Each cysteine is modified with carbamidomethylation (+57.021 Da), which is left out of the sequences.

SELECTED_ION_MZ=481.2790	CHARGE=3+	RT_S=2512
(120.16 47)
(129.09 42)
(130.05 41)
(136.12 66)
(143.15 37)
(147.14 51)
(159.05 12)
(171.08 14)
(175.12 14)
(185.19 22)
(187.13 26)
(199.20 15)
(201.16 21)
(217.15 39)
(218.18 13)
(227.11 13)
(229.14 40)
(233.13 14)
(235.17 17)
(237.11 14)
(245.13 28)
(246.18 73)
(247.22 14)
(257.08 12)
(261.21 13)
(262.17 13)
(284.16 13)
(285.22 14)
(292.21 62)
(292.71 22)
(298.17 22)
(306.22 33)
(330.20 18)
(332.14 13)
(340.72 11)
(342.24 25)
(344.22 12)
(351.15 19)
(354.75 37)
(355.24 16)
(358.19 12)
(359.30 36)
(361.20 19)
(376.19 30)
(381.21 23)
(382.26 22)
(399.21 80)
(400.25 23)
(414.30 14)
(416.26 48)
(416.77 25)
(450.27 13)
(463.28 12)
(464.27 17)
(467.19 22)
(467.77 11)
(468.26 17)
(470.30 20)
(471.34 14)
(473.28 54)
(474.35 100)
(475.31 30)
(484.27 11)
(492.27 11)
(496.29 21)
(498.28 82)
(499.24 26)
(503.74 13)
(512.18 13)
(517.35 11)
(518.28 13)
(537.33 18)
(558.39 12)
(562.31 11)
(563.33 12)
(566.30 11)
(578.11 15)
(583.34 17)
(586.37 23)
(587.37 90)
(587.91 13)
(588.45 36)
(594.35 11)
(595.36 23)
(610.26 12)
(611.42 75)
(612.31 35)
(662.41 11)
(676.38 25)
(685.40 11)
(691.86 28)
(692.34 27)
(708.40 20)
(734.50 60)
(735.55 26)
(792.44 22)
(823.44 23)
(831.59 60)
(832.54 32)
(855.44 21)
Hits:
* FNHVLPFIDIVK - 99%
PTMs: none
Theoretical neutral mass: 1440.8129 Da
Backbone bonds with an ion: 10 of 11
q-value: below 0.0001
Order not shown by the fragments: F1-N2
Marked peaks:
mz,ion
120.16,imm F
129.09,y(1)-H2O
147.14,y(1)
245.13,b(2)-NH3
246.18,y(2)
262.17,b(2)
306.22,b(5)++
342.24,y(3)-NH3
354.75,b(6)++
359.30,y(3)
381.21,b(3)-H2O
399.21,b(3)
400.25,b(3) M+1
416.26,y(7)++
473.28,y(8)++
474.35,y(4)
475.31,y(4) M+1
498.28,b(4)
499.24,b(4) M+1
587.37,y(5)
594.35,b(5)-NH3
611.42,b(5)
612.31,b(5) M+1
708.40,b(6)
734.50,y(6)
735.55,y(6) M+1
831.59,y(7)
832.54,y(7) M+1
855.44,b(7)

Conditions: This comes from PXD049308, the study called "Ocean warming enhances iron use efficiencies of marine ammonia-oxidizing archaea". Material from Nitrosopumilus maritimus SCM1 was analysed. Recorded for this sample: strain: SCM1; material: whole cells; medium: trace metal clean medium with 1 mM ammonia. enzyme=trypsin. The measurements were made on Orbitrap Fusion. Fragment m/z values are accurate only to about 0.5.